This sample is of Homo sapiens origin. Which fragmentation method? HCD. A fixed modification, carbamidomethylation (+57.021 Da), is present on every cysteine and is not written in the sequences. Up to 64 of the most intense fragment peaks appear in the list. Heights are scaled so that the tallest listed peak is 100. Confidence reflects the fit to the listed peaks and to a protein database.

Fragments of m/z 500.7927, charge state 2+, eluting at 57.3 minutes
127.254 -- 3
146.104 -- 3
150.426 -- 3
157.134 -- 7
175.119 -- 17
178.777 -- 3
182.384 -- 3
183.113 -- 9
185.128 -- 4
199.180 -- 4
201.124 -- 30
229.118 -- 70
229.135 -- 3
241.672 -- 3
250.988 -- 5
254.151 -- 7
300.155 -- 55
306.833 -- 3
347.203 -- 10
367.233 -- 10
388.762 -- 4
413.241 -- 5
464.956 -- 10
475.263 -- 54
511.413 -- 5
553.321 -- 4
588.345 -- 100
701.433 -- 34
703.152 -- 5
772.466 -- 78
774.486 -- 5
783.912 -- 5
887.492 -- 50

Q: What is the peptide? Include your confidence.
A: {"LDALLQTAR": "99%"}

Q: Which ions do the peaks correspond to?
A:
  157.13 int(AL-28)
  175.12 y1
  185.13 int(AL)
  201.12 a2
  229.12 b2
  300.16 b3
  347.20 y3
  413.24 b4
  475.26 y4
  588.35 y5
  701.43 y6
  772.47 y7
  887.49 y8

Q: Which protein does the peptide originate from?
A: Solute carrier family 25 member 35 (SLC25A35, Q3KQZ1), residues 251 to 259.

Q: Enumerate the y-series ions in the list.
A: y1, y3, y4, y5, y6, y7 and y8.